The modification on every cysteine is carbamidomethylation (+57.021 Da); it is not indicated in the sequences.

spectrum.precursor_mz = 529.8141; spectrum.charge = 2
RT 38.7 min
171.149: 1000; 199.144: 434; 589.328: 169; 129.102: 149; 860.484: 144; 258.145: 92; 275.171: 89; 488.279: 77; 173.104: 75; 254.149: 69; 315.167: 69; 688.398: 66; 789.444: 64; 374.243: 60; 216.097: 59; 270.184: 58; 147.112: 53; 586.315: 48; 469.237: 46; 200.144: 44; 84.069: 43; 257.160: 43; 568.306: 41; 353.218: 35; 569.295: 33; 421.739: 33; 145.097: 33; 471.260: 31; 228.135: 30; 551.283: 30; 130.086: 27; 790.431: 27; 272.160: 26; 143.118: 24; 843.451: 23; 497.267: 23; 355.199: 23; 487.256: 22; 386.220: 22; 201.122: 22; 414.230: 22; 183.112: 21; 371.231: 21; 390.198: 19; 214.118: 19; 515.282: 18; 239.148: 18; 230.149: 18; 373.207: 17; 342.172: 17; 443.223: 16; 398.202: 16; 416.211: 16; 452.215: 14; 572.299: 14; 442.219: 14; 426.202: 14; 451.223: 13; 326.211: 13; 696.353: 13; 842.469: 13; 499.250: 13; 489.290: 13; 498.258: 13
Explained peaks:
  129.10 y1-18
  130.09 y1-17
  147.11 y1
  171.15 a2
  183.11 int. TV-18
  199.14 b2
  201.12 int. TV
  214.12 int. NV
  216.10 int. TN
  228.14 int. VQ
  254.15 int. VAT-18
  257.16 y2-18
  258.15 y2-17
  270.18 b3
  272.16 int. VAT
  275.17 y2
  315.17 int. VTN
  353.22 b4-18
  371.23 b4
  373.21 int. ATVT
  374.24 y3
  386.22 y7-18^2+
  416.21 int. TVTN
  421.74 y8-18^2+
  443.22 int. TNVQ
  471.26 y4-17
  488.28 y4
  572.30 y5-17
  589.33 y5
  688.40 y6
  789.44 y7
  842.47 y8-18
  843.45 y8-17
  860.48 y8
Proposed peptide: VVATVTNVQK
Match probability: 0.99
Lower-ranked matches: nothing close
Formula: C46H83N13O15 | Calculated monoisotopic mass: 1057.6132 Da | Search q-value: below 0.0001 | From protein: Alanine--tRNA ligase (alaS, Q97Q48) | Location: 520-529 | Species: Streptococcus pneumoniae | Measured neutral mass: 1057.614 Da | Order not shown by the fragments: none

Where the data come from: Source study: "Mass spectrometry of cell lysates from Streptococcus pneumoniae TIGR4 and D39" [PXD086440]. Organisms in this study: Streptococcus pneumoniae TIGR4 and Streptococcus pneumoniae D39. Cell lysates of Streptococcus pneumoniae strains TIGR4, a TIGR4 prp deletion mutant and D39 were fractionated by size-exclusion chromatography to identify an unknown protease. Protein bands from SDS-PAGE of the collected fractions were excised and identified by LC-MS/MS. Digestion of the proteins employed trypsin. Instrument for these spectra: Q Exactive HF.